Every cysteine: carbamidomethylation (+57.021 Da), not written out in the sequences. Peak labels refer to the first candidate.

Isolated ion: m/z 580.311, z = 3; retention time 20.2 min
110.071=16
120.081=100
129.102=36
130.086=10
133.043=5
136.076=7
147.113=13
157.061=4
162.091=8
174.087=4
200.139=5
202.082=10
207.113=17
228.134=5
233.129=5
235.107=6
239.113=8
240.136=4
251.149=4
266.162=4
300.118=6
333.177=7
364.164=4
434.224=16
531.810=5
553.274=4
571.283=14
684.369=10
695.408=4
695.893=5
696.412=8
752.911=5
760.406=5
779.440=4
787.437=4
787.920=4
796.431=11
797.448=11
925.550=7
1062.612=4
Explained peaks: 147.113 [y1 +K], 333.177 [y3 +GE], 434.224 [y4 +T], 571.283 [y5 +H], 684.369 [y6 +I], 797.448 [y7 +I], 925.550 [y8 +K], 1062.612 [y9 +H], 531.810 [y9^2+], 695.893 [y12^2+ +LNT], 752.911 [y13^2+ +N], 796.431 [y14^2+ +S], 235.107 [b2 +FS], 129.102 [y1-18], 130.086 [y1-17], 553.274 [y5-18], 779.440 [y7-18], 787.437 [y14-18^2+], 207.113 [a2], 174.087 [int. SN-28], 200.139 [int. NL-28], 202.082 [int. SN], 228.134 [int. NL], 239.113 [int. TH], 251.149 [int. IH], 266.162 [int. HK], 110.071 [imm(H)], 120.081 [imm(F)]
Sequence: FSNLNTHKIIHTGEK (confident)
PTMs: none
Chemical formula: C77H123N23O23
Calculated mass: 1737.9162 Da
Precursor neutral mass: 1737.911 Da

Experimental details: Conditions of this sample: run type: standard. Peptide fragmentation: HCD. The peptides are synthetic standards.